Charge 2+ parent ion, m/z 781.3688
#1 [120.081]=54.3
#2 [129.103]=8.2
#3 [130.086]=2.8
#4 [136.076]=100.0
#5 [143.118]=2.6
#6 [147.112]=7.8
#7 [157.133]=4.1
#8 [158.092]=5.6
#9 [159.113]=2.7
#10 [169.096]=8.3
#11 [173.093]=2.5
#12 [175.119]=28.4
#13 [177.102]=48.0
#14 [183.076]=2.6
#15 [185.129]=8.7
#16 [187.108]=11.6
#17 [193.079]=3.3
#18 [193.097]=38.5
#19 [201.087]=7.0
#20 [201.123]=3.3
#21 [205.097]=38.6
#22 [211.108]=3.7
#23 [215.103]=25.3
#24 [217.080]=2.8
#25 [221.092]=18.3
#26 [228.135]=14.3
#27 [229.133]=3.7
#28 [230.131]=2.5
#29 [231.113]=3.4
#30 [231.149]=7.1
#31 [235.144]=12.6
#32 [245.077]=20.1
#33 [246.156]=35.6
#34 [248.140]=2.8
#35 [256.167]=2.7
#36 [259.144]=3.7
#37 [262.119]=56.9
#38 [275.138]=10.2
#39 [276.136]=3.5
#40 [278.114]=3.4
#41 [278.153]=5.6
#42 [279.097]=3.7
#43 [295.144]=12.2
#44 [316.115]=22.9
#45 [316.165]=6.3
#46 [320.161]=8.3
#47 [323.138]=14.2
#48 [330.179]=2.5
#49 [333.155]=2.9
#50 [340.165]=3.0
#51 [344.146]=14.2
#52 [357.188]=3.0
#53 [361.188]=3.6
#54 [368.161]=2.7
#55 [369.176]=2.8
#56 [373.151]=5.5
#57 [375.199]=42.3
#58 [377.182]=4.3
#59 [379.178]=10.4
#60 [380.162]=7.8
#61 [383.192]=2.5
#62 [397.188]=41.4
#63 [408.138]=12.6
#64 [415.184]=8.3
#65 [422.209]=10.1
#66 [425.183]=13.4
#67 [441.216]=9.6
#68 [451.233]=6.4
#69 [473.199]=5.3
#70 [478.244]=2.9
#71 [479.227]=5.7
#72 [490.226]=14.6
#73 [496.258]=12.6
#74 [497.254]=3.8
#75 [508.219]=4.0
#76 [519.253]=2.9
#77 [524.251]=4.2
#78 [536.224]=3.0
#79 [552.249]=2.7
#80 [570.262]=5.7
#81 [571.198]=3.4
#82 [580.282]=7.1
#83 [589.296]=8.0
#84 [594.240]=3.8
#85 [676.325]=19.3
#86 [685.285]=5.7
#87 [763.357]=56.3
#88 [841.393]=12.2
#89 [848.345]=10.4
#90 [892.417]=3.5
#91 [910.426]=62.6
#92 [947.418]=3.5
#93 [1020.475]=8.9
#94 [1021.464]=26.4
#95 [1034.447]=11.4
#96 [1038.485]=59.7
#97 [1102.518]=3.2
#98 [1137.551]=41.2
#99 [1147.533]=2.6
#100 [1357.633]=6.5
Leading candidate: GFGYVQFSSVDEAR
Est. probability: 0.99
Modifications: none
Molecular formula: C70H100N18O23
Monoisotopic mass: 1560.7209 Da
Mass error: +1.4 ppm
Explained intensity: 77%
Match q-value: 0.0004
Organism: Aspergillus fumigatus
Peak identities:
136.076: immonium Y
910.426: y8
1038.485: y9
262.119: b3
763.357: y7
120.081: immonium F
177.102: a2
375.199: y3
397.188: a4
1137.551: y10
205.097: b2
193.097: int GY-CO
246.156: y2
175.119: y1
1021.464: y9-NH3
215.103: int VD
316.115: int DEA
245.077: int DE
676.325: y6
221.092: int GY
490.226: y4
228.135: int VQ
344.146: int VDE
425.183: b4
496.258: a5
187.108: int SV
1020.475: y9-H2O
415.184: int VDEA
320.161: int GYV
169.096: int SV-H2O
589.296: y5
201.087: int EA
1357.633: y12
158.092: y1-NH3
473.199: y4-NH3
524.251: b5
229.133: y2-NH3
892.417: y8-H2O
276.136: int QF
357.188: y3-H2O
217.080: int DE-CO
248.140: int QF-CO
159.113: int SV-CO
368.161: int FGY
183.076: int EA-H2O
173.093: int EA-CO

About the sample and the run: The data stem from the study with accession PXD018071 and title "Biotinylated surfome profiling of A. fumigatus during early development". The origin of the sample is Aspergillus fumigatus CEA10. Recorded for this sample: strain: CEA10; extract: SDS buffer extract. Peptides were produced with trypsin as the protease. The measurements were made on Q Exactive HF.